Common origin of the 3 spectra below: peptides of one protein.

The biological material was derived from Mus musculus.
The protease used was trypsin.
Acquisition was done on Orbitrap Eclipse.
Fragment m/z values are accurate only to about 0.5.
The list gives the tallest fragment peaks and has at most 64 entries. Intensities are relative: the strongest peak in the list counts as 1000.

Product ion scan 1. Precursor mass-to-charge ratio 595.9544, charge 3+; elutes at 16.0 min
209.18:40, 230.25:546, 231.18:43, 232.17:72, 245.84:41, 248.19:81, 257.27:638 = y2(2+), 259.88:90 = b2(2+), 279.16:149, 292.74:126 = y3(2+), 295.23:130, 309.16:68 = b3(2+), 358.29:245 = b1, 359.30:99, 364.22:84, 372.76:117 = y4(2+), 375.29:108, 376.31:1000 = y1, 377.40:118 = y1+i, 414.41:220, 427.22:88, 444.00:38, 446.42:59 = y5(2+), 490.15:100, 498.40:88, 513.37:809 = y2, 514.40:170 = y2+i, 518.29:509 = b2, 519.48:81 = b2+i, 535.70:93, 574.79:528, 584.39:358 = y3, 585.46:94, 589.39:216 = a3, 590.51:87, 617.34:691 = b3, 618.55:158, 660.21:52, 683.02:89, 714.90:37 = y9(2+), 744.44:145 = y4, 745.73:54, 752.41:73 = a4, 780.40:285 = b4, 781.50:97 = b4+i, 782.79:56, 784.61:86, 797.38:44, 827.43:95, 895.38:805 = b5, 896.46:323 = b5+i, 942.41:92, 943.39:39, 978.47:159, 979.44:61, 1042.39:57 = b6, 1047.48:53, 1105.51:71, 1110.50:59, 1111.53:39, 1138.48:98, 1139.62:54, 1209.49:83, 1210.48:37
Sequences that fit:
* [TMT6plex]-QC[Carbamidomethyl]VYDM[Oxidation]C[Carbamidomethyl]AHK[TMT6plex] (very strong)

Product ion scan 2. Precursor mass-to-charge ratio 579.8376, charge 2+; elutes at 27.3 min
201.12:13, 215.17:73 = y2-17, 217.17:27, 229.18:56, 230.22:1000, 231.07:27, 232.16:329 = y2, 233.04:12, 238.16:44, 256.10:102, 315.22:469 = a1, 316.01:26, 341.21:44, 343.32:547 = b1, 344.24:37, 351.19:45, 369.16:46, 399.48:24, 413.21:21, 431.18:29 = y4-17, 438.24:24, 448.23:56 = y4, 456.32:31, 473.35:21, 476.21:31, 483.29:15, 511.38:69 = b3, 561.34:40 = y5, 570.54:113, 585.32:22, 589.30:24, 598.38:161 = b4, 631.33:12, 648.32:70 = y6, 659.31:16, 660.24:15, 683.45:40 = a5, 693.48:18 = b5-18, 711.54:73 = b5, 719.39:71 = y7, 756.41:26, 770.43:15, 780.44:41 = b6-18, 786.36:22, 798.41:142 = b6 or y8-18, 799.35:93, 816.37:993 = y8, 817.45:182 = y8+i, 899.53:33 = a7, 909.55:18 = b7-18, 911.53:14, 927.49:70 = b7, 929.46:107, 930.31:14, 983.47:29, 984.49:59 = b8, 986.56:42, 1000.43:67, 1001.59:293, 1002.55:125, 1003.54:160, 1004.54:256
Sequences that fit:
* [TMT6plex]-LPASLSEGR (very strong)

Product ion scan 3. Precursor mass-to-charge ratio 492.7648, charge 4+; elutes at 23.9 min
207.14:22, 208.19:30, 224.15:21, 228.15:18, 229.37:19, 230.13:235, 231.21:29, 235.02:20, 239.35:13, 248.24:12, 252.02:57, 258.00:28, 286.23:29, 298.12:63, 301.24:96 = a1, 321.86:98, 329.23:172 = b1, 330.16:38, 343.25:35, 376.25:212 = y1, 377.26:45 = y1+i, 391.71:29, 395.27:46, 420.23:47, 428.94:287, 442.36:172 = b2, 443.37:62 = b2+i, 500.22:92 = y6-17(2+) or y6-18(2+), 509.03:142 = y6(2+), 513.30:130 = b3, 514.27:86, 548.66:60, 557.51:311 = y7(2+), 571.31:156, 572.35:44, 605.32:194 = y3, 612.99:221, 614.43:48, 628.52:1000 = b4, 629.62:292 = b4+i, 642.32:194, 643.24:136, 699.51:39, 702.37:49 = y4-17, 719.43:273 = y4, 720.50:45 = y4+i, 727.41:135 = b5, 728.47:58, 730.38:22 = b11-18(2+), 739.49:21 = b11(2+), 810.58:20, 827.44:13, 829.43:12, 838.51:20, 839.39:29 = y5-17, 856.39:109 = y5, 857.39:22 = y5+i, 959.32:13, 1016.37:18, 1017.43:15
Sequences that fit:
* [TMT6plex]-VLADVQPC[Carbamidomethyl]HNNDK[TMT6plex] (very strong)

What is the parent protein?
Mucin-2 (Fcgbp, E9Q9C6).